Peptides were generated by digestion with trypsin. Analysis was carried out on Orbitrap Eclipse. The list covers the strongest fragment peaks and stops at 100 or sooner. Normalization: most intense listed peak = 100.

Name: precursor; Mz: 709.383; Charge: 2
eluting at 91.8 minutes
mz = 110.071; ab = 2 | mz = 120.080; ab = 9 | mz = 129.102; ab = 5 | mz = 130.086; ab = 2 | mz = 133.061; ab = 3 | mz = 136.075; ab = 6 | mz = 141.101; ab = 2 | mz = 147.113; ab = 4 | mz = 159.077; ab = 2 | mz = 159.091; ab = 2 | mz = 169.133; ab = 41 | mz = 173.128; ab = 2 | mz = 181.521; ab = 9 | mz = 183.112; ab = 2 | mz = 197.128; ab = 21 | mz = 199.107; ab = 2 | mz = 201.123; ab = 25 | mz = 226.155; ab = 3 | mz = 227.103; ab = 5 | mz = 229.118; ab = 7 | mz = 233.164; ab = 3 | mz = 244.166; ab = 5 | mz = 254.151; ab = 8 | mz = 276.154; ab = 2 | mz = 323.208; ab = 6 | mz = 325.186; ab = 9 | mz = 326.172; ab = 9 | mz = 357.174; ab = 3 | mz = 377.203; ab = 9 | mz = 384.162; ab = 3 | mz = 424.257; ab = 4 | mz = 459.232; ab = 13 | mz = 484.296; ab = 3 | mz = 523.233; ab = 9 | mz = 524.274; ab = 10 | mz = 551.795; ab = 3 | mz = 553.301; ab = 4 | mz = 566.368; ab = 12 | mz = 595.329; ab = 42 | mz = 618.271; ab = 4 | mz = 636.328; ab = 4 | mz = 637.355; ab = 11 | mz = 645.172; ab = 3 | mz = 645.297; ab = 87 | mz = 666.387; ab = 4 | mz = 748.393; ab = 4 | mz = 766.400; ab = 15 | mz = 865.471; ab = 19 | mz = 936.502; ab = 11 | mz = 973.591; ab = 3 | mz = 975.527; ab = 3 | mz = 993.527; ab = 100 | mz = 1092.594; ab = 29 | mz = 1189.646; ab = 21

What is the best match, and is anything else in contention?
DLPVGAVEIFTEK
Reliability: very high

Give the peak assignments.
120.080 is immonium F | 129.102 is y(1)-H2O | 130.086 is y(1)-NH3 | 147.113 is y(1) | 169.133 is internal PV-CO | 197.128 is internal PV | 201.123 is a(2) | 229.118 is b(2) | 254.151 is internal PVG | 276.154 is y(2) | 325.186 is internal PVGA | 326.172 is b(3) | 357.174 is internal GAVE | 377.203 is y(3) | 424.257 is internal PVGAV | 524.274 is y(4) | 553.301 is b(6) | 595.329 is y(11)++ | 637.355 is y(5) | 748.393 is y(6)-H2O | 766.400 is y(6) | 865.471 is y(7) | 936.502 is y(8) | 975.527 is y(9)-H2O | 993.527 is y(9) | 1092.594 is y(10) | 1189.646 is y(11)

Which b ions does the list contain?
b2, b3 and b6.

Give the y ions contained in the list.
y1, y2, y3, y4, y5, y6, y7, y8, y9, y10 and y11.

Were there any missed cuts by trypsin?
There are none.

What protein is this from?
Noc2p family protein (TGME49_260320, S8F1C8), residues 894 to 906.